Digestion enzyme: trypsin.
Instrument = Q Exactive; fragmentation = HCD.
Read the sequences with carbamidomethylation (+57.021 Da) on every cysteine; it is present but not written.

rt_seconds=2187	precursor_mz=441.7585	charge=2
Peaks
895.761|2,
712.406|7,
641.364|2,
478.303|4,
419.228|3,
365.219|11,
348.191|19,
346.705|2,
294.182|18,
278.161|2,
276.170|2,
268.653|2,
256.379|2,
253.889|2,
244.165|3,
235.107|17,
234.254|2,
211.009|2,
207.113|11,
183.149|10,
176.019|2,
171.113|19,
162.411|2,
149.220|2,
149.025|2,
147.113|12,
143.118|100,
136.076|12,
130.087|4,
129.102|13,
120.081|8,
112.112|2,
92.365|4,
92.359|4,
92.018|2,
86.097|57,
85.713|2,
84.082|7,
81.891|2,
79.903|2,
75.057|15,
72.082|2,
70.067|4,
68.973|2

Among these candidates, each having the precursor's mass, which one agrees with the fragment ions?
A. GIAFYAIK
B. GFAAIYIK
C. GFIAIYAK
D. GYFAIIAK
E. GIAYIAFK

Answer: E, GIAYIAFK.

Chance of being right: 0.99
Explained peaks: 147.113 (y(1)), 294.182 (y(2)), 365.219 (y(3)), 478.303 (y(4)), 641.364 (y(5)), 712.406 (y(6)), 171.113 (b(2)), 129.102 (y(1)-H2O), 130.087 (y(1)-NH3), 276.170 (y(2)-H2O), 348.191 (y(3)-NH3), 143.118 (a(2)), 207.113 (internal AY-CO), 235.107 (internal AY), 419.228 (internal AYIA), 84.082 (K-NH3 immonium), 86.097 (L/I immonium), 120.081 (F immonium), 136.076 (Y immonium)